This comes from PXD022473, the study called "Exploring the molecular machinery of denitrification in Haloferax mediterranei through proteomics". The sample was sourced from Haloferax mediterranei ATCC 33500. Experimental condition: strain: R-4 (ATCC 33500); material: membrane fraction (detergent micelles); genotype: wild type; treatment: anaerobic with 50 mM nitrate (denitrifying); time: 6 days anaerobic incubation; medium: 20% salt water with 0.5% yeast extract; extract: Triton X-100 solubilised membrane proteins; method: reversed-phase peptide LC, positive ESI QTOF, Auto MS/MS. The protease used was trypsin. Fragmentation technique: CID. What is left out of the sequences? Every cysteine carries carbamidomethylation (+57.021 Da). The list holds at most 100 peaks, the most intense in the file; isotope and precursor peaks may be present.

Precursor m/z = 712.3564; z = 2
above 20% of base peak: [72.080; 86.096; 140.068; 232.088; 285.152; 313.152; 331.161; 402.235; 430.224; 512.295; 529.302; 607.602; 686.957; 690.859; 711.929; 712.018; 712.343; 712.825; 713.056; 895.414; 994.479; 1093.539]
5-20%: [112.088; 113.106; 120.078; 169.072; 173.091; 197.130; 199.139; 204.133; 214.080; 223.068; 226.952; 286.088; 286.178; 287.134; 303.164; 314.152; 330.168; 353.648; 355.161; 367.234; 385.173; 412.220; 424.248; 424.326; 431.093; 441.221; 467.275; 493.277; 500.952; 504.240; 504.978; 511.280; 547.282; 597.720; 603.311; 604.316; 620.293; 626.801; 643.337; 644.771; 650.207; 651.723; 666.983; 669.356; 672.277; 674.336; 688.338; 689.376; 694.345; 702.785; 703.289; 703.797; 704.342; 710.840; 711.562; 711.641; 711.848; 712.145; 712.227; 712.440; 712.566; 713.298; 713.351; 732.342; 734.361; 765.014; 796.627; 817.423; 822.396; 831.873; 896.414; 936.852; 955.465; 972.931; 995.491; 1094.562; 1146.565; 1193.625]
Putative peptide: SGSVVVYEVEEAR
Confidence: very strong
Alternatives: nothing close
Modified residues: none; Elemental formula: C61H98N16O23; Calculated mass: 1422.6991 Da; Precursor error: -0.6 ppm; Backbone bonds with an ion: 7 of 12; Organism: Haloferax mediterranei; Precursor neutral mass: 1422.698 Da; Stretches of unproven order: S1-S3, E10-R13
Fragment annotation:
72.080 → imm. V
112.088 → imm. R-NH3
214.080 → b3-H2O
232.088 → b3
286.178 → int SVV
303.164 → a4
313.152 → b4-H2O
314.152 → b4-H2O iso1
331.161 → b4
402.235 → a5
412.220 → b5-H2O
430.224 → b5
504.240 → y4
511.280 → b6-H2O
529.302 → b6
547.282 → y9^2
603.311 → y5
604.316 → y5 iso1
674.336 → b7-H2O
732.342 → y6
895.414 → y7
896.414 → y7 iso1
994.479 → y8
995.491 → y8 iso1
1093.539 → y9